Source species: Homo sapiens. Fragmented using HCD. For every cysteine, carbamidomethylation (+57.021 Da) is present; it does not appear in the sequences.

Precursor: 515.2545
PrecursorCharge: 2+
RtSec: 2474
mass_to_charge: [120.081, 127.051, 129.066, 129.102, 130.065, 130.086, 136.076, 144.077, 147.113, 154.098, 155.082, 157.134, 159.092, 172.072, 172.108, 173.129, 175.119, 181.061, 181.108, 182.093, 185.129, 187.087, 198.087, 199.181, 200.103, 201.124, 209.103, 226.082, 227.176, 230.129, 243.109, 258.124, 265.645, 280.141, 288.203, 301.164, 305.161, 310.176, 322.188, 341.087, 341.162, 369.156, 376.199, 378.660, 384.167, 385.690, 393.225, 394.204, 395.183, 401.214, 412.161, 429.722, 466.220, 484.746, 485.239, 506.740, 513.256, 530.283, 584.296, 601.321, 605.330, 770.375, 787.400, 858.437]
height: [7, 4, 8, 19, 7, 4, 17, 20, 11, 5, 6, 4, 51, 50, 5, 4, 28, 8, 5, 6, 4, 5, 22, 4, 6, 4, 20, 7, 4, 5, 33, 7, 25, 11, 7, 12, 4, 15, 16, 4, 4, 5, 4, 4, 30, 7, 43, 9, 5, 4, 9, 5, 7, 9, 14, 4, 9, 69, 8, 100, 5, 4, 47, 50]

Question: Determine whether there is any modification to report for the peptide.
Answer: Yes, as follows: carbamylation on the N-terminus.

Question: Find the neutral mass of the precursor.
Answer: 1028.494 Da, from (m/z − 1.00728) × 2.

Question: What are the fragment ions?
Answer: 175.12: y1, 322.19: y2, 393.23: y3, 530.28: y4, 265.65: y4(2+), 601.32: y5, 301.16: y5(2+), 787.40: y6, 394.20: y6(2+), 858.44: y7, 429.72: y7(2+), 172.07: b1, 243.11: b2, 305.16: y2-NH3, 376.20: y3-NH3, 513.26: y4-NH3, 584.30: y5-NH3, 770.38: y6-NH3, 385.69: y6-NH3(2+), 226.08: b2-NH3, 412.16: b3-NH3, 144.08: a1, 506.74: prec-NH3(2+), 181.11: internal AH-CO, 209.10: internal AH, 230.13: internal AW-CO, 258.12: internal AW, 280.14: internal AHA, 395.18: internal WAH, 466.22: internal AWAH, 120.08: immonium F, 159.09: immonium W

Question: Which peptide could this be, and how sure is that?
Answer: {"(+43.01)-QAWAHAFR": "very high, 99%"}

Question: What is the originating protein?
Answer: Hepatocyte growth factor-regulated tyrosine kinase substrate (HGS, O14964), residues 113 to 120.

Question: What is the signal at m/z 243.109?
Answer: The peak at m/z 243.109 is the ion b2, which here means the first 2 residues (QA), charge 1+.